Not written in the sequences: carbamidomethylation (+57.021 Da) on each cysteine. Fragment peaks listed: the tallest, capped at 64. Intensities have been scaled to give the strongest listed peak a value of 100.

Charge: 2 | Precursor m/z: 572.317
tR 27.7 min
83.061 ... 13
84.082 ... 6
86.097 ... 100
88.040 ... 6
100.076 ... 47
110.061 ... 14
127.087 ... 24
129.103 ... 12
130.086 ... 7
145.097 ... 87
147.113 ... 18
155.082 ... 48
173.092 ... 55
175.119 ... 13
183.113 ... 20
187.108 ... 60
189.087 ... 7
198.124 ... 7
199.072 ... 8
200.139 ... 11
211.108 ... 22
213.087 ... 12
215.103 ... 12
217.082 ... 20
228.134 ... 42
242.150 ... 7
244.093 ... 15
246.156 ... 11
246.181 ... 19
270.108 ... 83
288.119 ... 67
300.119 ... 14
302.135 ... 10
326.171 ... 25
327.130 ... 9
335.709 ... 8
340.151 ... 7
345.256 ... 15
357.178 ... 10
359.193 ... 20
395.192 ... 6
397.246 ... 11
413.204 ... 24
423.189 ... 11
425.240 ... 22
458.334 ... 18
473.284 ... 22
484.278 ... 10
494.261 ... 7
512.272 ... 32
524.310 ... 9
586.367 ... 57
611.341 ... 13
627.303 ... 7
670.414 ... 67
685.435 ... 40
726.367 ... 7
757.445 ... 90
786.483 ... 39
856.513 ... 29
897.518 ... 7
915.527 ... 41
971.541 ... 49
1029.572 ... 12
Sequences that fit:
1. ATDVSPDLVVK (prob. 0.99)
Modified residues: none
Molecular formula: C50H86N12O18
Calculated mass: 1142.6183 Da
Cleavages seen: 7 of 10
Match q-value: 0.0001
Protein: Outer membrane protein beta-barrel domain-containing protein (MXAN_0924, Q1DDT8)
Location: 54-64
Protein's organism: Myxococcus xanthus
Annotation: 147.113 y1 | 246.181 y2 | 458.334 y4 | 670.414 y6 | 335.709 y6^2 | 757.445 y7 | 856.513 y8 | 971.541 y9 | 173.092 b2 | 288.119 b3 | 129.103 y1-H2O | 130.086 y1-NH3 | 155.082 b2-H2O | 270.108 b3-H2O | 145.097 a2 | 187.108 internal-VS | 189.087 internal-TD-CO | 199.072 internal-TD-H2O | 213.087 internal-PD | 215.103 internal-DV | 217.082 internal-TD | 300.119 internal-SPD | 302.135 internal-DVS | 326.171 internal-PDL | 413.204 internal-SPDL | 425.240 internal-PDLV | 524.310 internal-PDLVV | 84.082 imm(K-NH3) | 86.097 imm(L/I) | 88.040 imm(D)
Apparently also in the isolation window: LNETVIQVAR, charge 2, m/z 571.83; its peaks: 175.119 y1 | 228.134 b2 | 246.156 y2 | 357.178 b3 | 473.284 y4 | 586.367 y5 | 685.435 y6 | 786.483 y7 | 915.527 y8 | 1029.572 y9

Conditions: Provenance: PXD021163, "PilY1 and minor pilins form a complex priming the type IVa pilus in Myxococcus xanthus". The biological source of the sample is Myxococcus xanthus DK 1622. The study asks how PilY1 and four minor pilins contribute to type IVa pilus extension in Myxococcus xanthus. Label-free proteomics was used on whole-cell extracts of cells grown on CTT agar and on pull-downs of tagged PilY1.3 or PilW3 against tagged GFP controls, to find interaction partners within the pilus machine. Protease used: trypsin. The spectra were recorded on Q Exactive.